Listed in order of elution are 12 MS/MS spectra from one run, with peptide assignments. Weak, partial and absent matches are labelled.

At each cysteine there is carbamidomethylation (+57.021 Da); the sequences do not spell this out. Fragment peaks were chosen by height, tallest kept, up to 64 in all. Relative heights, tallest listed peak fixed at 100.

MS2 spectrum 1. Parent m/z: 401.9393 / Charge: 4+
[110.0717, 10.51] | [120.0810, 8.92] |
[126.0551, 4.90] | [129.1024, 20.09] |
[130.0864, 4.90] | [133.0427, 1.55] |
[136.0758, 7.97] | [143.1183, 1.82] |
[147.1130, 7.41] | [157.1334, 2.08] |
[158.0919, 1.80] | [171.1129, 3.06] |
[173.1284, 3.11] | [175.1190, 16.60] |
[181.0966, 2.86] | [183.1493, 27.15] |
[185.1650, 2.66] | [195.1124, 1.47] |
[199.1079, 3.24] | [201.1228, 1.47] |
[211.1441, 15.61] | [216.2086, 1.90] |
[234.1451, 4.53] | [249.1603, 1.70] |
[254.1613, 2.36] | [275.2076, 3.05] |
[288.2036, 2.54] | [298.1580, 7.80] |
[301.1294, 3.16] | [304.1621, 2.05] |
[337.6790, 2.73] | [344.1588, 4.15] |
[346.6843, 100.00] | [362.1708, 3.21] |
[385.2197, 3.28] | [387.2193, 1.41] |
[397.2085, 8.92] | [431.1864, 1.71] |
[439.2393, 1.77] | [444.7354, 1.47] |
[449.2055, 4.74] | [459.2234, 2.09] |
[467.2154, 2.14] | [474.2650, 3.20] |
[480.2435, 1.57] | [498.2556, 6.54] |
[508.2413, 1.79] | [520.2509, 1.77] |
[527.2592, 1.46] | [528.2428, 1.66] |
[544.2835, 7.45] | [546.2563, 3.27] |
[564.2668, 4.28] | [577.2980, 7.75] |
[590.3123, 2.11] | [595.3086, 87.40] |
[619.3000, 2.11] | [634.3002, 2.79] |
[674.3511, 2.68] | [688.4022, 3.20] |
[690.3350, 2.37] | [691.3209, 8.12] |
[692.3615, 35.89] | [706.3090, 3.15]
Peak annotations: y1 +R = 175.1190; y5 = 544.2835; y1-NH3 = 158.0919; y5-NH3 = 527.2592; immonium H = 110.0717; immonium F = 120.0810; immonium Y = 136.0758
Best match: NFHSQFYHPSNAR
Confidence: toss-up
Other contenders: n/a

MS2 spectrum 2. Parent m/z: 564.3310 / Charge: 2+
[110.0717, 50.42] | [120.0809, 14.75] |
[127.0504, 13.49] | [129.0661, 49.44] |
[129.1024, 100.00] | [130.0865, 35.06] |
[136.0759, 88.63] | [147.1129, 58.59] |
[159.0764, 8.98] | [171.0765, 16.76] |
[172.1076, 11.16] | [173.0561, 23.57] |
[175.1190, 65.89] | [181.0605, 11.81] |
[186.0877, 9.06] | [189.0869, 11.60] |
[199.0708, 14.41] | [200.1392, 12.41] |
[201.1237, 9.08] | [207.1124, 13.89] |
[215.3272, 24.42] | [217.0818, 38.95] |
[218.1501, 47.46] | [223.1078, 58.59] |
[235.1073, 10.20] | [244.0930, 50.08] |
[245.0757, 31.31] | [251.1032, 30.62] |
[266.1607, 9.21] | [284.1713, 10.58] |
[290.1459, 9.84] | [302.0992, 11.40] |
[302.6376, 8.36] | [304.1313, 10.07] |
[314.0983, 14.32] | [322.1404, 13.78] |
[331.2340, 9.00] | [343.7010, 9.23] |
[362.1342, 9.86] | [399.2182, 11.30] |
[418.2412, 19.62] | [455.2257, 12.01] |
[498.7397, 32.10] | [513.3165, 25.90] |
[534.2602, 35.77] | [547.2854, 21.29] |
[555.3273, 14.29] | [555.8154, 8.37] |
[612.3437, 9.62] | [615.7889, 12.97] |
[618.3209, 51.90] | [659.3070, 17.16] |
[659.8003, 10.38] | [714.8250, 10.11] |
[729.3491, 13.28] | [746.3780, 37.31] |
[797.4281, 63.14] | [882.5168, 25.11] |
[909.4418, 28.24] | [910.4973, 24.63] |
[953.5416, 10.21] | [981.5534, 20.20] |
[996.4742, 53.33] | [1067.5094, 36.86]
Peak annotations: y1 +K = 147.1129; y2 +A = 218.1501; y3 +I = 331.2340; b2 +AG = 129.0661; b3 +D = 244.0930; b6 +RLV = 612.3437; b8 +GQ = 797.4281; b8++ = 399.2182; b10 +IA = 981.5534; y1-H2O = 129.1024; y1-NH3 = 130.0865; y2-H2O = 200.1392; y2-NH3 = 201.1237; precursor-H2O++ = 555.3273; precursor-NH3++ = 555.8154
Best match: AGDRLVGQIAK
Confidence: likely
Other contenders: GGERLVGQIAK [long shot]

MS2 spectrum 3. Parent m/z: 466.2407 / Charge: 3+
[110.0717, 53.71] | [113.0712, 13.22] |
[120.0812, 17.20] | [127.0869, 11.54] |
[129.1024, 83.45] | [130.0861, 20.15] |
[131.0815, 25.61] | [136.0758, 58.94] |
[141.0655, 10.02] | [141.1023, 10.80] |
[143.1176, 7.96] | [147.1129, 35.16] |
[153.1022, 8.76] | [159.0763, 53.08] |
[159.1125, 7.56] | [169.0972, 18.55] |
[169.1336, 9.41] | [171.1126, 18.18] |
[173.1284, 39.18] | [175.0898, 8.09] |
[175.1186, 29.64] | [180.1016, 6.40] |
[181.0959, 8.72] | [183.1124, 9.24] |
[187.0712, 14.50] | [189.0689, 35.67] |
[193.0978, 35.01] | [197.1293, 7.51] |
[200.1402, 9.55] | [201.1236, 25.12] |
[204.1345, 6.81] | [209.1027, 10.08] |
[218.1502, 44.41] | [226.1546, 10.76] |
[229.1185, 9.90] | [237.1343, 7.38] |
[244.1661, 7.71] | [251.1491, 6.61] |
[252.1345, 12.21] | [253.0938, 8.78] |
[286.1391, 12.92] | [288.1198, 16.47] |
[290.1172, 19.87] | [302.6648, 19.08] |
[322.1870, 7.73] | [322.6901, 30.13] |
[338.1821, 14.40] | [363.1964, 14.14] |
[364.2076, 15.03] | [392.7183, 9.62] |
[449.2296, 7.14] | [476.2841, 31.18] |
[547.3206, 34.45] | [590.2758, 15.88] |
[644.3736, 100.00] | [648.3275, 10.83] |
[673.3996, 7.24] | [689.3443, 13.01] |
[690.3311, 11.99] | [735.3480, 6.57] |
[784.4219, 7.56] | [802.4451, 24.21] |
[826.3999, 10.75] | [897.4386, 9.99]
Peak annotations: y1 +K = 147.1129; y2 +A = 218.1502; y6 = 590.2758; y7 +V = 689.3443; y8 +H = 826.3999; y9 +A = 897.4386; y9++ = 449.2296; y13++ = 648.3275; b2 +TG = 159.0763; b3 +E = 288.1198; y1-H2O = 129.1024; y1-NH3 = 130.0861; y2-H2O = 200.1402; y2-NH3 = 201.1236; b2-H2O = 141.0655; a2 = 131.0815; internal GEV = 286.1391; internal IAH = 322.1870; immonium H = 110.0717
Best match: TGEVIAHVAEGDAK
Confidence: near certain
Other contenders: n/a

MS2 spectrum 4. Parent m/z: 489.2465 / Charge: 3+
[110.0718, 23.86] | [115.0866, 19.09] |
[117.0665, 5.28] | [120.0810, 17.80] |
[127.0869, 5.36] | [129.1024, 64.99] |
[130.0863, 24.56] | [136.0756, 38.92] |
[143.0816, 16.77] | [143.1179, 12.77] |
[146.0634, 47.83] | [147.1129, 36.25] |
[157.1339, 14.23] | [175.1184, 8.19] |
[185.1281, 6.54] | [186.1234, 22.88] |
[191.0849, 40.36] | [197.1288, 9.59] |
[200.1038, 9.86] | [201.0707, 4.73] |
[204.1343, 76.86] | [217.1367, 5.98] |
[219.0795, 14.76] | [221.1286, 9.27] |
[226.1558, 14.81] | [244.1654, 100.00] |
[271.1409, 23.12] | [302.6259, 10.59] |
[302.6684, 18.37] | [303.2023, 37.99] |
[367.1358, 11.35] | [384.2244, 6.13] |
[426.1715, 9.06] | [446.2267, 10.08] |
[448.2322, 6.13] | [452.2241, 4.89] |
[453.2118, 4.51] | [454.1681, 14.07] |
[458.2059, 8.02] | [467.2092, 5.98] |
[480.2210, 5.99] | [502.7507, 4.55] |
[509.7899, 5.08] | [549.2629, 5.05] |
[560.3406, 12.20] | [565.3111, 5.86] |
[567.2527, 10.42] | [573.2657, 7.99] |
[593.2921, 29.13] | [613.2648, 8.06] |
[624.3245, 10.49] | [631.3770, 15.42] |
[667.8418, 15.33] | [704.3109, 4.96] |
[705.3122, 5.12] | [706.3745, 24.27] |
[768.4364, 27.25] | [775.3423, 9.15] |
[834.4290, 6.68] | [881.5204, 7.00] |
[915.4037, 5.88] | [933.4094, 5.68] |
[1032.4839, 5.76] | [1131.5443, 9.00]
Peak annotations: y1 +K = 147.1129; y2 +G = 204.1343; y3 +V = 303.2023; y6 +GTV = 560.3406; y7 +A = 631.3770; y8 +H = 768.4364; y9 +I = 881.5204; y10++ +H = 509.7899; y13++ +GGD = 624.3245; y14++ +S = 667.8418; b2 +MS = 219.0795; y1-H2O = 129.1024; y1-NH3 = 130.0863; y2-H2O = 186.1234; b2-H2O = 201.0707; b12-H2O++ = 573.2657; a2 = 191.0849; internal GGDH = 367.1358; immonium H = 110.0718
Best match: MSGGDHIHAGTVVGK
Confidence: near certain
Other contenders: n/a

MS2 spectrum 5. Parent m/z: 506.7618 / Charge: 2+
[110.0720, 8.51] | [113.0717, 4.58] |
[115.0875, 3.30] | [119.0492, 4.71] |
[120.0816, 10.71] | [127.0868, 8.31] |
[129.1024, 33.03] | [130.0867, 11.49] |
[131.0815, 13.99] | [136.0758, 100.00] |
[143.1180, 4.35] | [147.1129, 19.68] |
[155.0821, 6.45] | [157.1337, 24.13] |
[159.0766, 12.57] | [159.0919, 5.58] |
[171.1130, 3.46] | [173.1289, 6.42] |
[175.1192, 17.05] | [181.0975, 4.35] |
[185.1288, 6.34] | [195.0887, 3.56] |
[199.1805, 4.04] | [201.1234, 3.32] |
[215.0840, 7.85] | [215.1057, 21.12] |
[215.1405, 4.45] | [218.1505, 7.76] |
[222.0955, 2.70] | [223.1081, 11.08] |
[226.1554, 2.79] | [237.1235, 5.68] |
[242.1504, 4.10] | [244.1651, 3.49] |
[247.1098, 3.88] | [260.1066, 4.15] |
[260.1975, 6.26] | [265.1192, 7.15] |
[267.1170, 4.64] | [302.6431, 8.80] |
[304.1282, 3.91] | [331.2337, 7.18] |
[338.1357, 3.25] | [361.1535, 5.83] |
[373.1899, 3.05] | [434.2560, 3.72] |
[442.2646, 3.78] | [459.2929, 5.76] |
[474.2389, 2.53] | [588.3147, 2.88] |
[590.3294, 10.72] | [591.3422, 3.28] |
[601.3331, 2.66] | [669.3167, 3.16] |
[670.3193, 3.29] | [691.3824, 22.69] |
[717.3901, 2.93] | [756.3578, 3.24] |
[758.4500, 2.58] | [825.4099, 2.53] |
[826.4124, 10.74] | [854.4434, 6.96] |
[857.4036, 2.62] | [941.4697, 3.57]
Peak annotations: y1 +K = 147.1129; y2 +A = 218.1505; y3 +L = 331.2337; y4 +Q = 459.2929; y5 +M = 590.3294; y6 +T = 691.3824; y7 +Y = 854.4434; y8 +S = 941.4697; b2 +AS = 159.0766; y1-H2O = 129.1024; y1-NH3 = 130.0867; y2-NH3 = 201.1234; y4-NH3 = 442.2646; b3-H2O = 304.1282; a2 = 131.0815; internal LA-CO = 157.1337; internal LA = 185.1288; internal YT-CO = 237.1235; internal QL = 242.1504; internal YT-H2O = 247.1098; internal MQ = 260.1066; internal YT = 265.1192; internal TMQ = 361.1535; internal MQL = 373.1899; internal TMQL = 474.2389; immonium Y = 136.0758
Best match: ASYTMQLAK
Confidence: near certain
Other contenders: n/a

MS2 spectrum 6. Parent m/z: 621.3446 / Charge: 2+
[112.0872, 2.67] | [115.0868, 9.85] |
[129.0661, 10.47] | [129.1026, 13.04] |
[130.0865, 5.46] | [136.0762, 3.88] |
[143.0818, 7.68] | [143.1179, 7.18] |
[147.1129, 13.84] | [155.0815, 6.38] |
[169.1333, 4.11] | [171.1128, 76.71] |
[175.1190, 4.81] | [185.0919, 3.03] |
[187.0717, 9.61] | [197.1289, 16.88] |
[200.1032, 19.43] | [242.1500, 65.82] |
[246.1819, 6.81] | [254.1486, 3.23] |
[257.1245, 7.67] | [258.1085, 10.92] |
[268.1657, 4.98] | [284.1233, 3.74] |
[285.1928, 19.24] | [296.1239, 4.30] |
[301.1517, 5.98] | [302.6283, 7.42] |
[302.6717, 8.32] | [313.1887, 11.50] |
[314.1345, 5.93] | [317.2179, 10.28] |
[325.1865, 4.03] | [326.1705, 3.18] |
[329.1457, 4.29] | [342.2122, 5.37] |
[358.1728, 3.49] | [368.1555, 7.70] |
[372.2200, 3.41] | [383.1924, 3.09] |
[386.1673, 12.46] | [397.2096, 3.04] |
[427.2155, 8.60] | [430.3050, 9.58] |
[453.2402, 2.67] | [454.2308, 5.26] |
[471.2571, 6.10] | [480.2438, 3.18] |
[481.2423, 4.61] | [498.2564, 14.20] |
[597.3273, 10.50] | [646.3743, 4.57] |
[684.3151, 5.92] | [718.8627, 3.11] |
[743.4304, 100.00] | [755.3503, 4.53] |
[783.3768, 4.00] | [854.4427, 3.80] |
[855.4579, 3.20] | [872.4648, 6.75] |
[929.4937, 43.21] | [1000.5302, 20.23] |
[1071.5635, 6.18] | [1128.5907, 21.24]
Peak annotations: y1 +K = 147.1129; y2 +V = 246.1819; y3 +A = 317.2179; y4 +L = 430.3050; y6 +SE = 646.3743; y7 +P = 743.4304; y7++ = 372.2200; y8 +E = 872.4648; y9 +G = 929.4937; y10 +A = 1000.5302; y11 +A = 1071.5635; y12 +G = 1128.5907; b2 +IG = 171.1128; b3 +A = 242.1500; b4 +A = 313.1887; y1-H2O = 129.1026; y1-NH3 = 130.0865; b6-H2O = 481.2423; a2 = 143.1179; a4 = 285.1928; internal AA-CO = 115.0868; internal GA = 129.0661; internal AA = 143.0818; internal PS = 185.0919; internal GE = 187.0717; internal GAA = 200.1032; internal GAAG = 257.1245; internal AGE = 258.1085; internal GEP = 284.1233; internal EPS-H2O = 296.1239; internal EPS = 314.1345; internal AAGE = 329.1457; internal PSEL = 427.2155; internal PSELA = 498.2564; internal PSELAV = 597.3273
Best match: IGAAGEPSELAVK
Confidence: near certain
Other contenders: n/a

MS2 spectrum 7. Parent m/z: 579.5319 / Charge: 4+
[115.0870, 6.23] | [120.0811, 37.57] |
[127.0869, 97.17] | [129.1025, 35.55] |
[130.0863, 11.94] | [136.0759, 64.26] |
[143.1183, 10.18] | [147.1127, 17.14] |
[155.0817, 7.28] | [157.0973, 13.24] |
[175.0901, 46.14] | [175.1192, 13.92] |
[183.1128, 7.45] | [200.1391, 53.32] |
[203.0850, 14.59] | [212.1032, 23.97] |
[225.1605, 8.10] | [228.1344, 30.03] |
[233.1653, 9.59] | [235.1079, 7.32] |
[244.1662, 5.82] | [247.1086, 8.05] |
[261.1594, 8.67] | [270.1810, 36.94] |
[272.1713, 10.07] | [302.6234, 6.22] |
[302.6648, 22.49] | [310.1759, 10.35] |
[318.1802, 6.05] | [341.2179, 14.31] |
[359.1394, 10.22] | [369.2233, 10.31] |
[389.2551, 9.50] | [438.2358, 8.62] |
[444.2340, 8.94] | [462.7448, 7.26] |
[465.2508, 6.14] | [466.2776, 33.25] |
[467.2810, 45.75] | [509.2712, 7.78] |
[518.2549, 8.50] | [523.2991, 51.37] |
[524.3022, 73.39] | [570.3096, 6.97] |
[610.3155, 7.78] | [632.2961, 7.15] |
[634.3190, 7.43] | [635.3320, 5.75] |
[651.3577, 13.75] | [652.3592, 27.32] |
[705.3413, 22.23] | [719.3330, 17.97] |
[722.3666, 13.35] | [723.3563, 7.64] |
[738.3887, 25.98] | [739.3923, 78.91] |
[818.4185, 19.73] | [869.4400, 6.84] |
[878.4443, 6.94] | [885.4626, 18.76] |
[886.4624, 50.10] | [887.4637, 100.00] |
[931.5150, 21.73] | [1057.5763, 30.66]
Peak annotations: y1 +K = 147.1127; y2 +Y = 310.1759; y4 +GA = 438.2358; y5 +A = 509.2712; y6 +T = 610.3155; y9++ +GKE = 462.7448; b2 +AM = 203.0850; y1-H2O = 129.1025; y1-NH3 = 130.0863; a2 = 175.0901; immonium F = 120.0811; immonium Y = 136.0759
Best match: AMPNMLM(ox)FRPADGKETAGAYK
Confidence: toss-up
Other contenders: AMPNM(ox)LMFRPADGKETAGAYK [long shot]

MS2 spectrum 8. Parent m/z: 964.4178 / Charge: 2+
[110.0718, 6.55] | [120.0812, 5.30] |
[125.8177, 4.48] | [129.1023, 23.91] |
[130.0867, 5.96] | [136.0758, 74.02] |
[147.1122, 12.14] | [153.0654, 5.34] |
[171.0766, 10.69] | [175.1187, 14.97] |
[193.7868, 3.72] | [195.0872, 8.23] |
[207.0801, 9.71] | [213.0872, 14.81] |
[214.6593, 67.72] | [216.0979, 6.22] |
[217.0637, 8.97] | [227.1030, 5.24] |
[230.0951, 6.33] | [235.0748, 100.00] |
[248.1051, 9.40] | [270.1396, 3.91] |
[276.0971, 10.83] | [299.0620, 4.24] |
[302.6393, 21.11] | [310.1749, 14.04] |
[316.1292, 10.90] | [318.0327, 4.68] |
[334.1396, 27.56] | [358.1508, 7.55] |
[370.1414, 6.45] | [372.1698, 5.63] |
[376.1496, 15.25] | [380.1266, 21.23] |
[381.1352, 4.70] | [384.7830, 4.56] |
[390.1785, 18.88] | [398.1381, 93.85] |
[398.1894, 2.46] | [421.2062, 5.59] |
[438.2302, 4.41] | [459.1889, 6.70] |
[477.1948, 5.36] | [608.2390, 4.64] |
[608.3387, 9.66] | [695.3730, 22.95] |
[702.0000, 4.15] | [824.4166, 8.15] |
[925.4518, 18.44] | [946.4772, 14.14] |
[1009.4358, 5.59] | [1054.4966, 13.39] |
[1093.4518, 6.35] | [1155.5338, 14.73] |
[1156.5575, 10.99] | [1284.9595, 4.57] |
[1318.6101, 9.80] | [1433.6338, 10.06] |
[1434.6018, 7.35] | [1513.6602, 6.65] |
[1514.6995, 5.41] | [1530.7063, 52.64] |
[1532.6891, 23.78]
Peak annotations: y1 +K = 147.1122; y2 +Y = 310.1749; y3 +Q = 438.2302; y5 +GL = 608.3387; y6 +S = 695.3730; y7 +E = 824.4166; y8 +T = 925.4518; y9 +E = 1054.4966; y10 +T = 1155.5338; y11 +Y = 1318.6101; y12 +D = 1433.6338; y13 +P = 1530.7063; b2 +M(ox)S = 235.0748; b3 +Y = 398.1381; y1-H2O = 129.1023; y1-NH3 = 130.0867; y3-NH3 = 421.2062; y13-NH3 = 1513.6602; b2-CH4SO = 171.0766; b2-H2O = 217.0637; b3-CH4SO = 334.1396; b3-H2O = 380.1266; a2 = 207.0801; a3 = 370.1414; internal PD = 213.0872; internal YPD = 376.1496; internal PDYT = 477.1948; immonium Y = 136.0758
Best match: M(ox)SYPDYTETESGLQYK
Confidence: near certain
Other contenders: n/a

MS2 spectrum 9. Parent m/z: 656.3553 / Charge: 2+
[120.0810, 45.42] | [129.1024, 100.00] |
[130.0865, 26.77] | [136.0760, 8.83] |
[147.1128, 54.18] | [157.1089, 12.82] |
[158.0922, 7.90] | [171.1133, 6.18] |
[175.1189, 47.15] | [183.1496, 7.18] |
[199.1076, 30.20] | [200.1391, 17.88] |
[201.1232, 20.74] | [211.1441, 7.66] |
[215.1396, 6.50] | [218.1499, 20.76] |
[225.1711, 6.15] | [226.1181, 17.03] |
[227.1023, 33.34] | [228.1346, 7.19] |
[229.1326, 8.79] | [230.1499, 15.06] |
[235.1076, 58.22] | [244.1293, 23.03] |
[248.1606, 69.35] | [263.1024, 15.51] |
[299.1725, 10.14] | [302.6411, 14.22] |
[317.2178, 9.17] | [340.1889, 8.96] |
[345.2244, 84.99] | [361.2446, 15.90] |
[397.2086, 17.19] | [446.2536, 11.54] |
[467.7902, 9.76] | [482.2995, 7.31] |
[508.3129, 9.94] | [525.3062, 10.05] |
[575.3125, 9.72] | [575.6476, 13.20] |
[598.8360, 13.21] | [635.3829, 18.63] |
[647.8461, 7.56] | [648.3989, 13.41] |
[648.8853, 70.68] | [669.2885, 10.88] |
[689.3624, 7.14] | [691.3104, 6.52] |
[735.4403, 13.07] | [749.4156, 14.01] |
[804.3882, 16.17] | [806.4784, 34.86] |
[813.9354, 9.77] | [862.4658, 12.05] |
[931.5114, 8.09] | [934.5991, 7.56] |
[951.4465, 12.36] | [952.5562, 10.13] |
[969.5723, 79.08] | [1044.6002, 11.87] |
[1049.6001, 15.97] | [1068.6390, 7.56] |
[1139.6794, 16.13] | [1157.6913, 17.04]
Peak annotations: y1 +K = 147.1128; y2 +T = 248.1606; y3 +I = 361.2446; y4 +F = 508.3129; y6 +NL = 735.4403; y7 +A = 806.4784; y8++ +K = 467.7902; y9 +D = 1049.6001; y9++ = 525.3062; y10++ +F = 598.8360; b2 +DF = 263.1024; b6 = 691.3104; b7 +L = 804.3882; y1-H2O = 129.1024; y1-NH3 = 130.0865; y2-H2O = 230.1499; a2 = 235.1076; internal ANL = 299.1725; immonium F = 120.0810
Best match: DFDKANLFITK
Confidence: near certain
Other contenders: n/a

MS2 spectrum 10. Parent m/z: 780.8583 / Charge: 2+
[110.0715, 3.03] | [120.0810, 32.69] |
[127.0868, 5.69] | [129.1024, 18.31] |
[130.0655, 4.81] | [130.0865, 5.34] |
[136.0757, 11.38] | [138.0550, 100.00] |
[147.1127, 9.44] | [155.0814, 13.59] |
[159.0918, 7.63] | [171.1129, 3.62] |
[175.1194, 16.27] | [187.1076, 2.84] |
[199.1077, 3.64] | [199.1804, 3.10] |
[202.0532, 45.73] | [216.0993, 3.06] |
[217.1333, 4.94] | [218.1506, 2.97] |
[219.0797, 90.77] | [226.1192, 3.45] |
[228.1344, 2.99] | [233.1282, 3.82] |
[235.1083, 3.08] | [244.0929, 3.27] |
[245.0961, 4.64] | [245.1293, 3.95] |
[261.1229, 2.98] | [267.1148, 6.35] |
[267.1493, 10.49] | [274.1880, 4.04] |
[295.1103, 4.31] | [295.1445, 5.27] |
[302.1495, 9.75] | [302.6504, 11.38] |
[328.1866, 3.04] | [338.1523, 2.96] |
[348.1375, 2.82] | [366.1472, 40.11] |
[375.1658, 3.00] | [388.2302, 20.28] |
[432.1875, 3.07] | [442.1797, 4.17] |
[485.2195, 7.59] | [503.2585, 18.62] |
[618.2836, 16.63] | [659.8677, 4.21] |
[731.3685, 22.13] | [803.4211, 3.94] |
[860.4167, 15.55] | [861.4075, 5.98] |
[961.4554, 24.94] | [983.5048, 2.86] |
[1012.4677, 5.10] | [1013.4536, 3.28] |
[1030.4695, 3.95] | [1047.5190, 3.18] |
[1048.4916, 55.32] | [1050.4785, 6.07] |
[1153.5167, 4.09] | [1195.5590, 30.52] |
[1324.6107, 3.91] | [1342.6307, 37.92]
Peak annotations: y1 +R = 175.1194; y2 +V = 274.1880; y3 +N = 388.2302; y4 +D = 503.2585; y5 +D = 618.2836; y6 +L = 731.3685; y7 +E = 860.4167; y8 +T = 961.4554; y9 +S = 1048.4916; y10 +F = 1195.5590; y11 +F = 1342.6307; b2 +AM(ox) = 219.0797; b3 +F = 366.1472; y9-H2O = 1030.4695; y11-H2O = 1324.6107; b2-CH4SO = 155.0814; b3-CH4SO = 302.1495; b3-H2O = 348.1375; a3 = 338.1523; internal FS = 235.1083; internal M(ox)F-CO = 267.1148; internal FF-CO = 267.1493; internal M(ox)F = 295.1103; internal FF = 295.1445; internal M(ox)FF = 442.1797; immonium F = 120.0810
Best match: AM(ox)FFSTELDDNVR
Confidence: near certain
Other contenders: n/a

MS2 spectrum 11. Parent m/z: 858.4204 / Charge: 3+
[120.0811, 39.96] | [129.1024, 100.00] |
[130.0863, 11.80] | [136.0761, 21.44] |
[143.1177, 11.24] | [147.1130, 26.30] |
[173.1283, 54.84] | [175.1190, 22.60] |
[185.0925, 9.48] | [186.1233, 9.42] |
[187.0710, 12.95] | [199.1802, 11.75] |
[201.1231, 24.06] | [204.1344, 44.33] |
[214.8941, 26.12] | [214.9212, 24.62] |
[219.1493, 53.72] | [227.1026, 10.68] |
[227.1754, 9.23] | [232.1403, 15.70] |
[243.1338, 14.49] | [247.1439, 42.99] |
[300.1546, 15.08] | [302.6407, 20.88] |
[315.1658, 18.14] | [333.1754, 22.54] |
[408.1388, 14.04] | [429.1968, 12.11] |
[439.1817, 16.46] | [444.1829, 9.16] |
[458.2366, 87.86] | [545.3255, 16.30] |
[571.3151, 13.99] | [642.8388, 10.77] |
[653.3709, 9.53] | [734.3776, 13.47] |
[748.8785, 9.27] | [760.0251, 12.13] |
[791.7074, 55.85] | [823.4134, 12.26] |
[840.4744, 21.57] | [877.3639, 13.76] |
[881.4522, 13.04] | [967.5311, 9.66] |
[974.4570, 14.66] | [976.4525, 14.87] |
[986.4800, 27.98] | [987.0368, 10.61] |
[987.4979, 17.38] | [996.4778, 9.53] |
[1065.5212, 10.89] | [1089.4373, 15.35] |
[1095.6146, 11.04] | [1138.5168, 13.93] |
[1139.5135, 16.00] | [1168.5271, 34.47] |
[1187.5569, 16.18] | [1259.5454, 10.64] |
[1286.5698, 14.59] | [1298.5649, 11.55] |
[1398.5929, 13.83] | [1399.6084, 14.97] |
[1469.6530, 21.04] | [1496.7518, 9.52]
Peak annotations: y1 +K = 147.1130; y2 +G = 204.1344; y3 +E = 333.1754; y5 +LV = 545.3255; y7 +YD = 823.4134; y8 +Y = 986.4800; y11++ +GLK = 642.8388; y13 +PD = 1496.7518; y13++ = 748.8785; y20++ = 1138.5168; y21+++ +P = 791.7074; b2 +TV = 201.1231; y1-H2O = 129.1024; y1-NH3 = 130.0863; y2-H2O = 186.1233; y3-H2O = 315.1658; a2 = 173.1283; internal EDY = 408.1388; internal PPED = 439.1817; immonium Y = 136.0761
Best match: TVPPEDYSSTPDGLKYYDLVEGK
Confidence: very likely
Other contenders: n/a

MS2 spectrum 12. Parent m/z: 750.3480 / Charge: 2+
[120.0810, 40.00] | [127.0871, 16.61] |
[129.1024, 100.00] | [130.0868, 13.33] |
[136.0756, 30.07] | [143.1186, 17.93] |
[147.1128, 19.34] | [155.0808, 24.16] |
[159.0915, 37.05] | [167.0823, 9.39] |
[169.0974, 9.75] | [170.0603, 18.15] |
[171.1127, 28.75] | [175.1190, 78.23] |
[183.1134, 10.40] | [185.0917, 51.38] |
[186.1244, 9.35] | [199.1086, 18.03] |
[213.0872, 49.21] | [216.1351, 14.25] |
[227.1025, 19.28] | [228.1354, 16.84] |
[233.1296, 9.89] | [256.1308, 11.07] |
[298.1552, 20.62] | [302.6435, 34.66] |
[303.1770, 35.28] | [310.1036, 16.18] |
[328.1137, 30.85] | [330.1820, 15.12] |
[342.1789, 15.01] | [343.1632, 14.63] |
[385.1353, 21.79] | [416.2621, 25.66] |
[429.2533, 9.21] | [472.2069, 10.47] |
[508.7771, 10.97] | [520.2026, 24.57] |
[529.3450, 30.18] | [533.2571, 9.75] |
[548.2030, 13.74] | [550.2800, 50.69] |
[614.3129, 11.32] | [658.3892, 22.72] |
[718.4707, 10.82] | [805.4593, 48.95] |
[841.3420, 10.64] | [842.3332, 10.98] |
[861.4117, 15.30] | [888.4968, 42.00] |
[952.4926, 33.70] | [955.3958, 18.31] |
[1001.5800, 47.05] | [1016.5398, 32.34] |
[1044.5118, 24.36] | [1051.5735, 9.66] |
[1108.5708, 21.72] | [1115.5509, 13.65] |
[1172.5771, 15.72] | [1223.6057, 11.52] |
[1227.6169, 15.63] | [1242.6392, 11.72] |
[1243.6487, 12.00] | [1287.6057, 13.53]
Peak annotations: y1 +R = 175.1190; y2 +Q = 303.1770; y3 +I = 416.2621; y4 +L = 529.3450; y5 +E = 658.3892; y6 +F = 805.4593; y7 +M(ox) = 952.4926; y8 +Y = 1115.5509; y9 +G = 1172.5771; y10 +D = 1287.6057; b2 +DP = 213.0872; b3 +D = 328.1137; b4 +G = 385.1353; b5 +Y = 548.2030; y7-CH4SO = 888.4968; y10-CH4SO = 1223.6057; b3-H2O = 310.1036; a2 = 185.0917; a5 = 520.2026; immonium F = 120.0810; immonium Y = 136.0756
Best match: DPDGYM(ox)FELIQR
Confidence: near certain
Other contenders: n/a

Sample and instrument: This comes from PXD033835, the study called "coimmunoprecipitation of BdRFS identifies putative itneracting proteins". Source organism: Brachypodium distachyon. Experimental condition: material: leaf; health: healthy; extract: co-immunoprecipitation eluate, in-gel trypsin digest. The peptides result from digestion with trypsin. Instrument and fragmentation method: Q Exactive HF, HCD.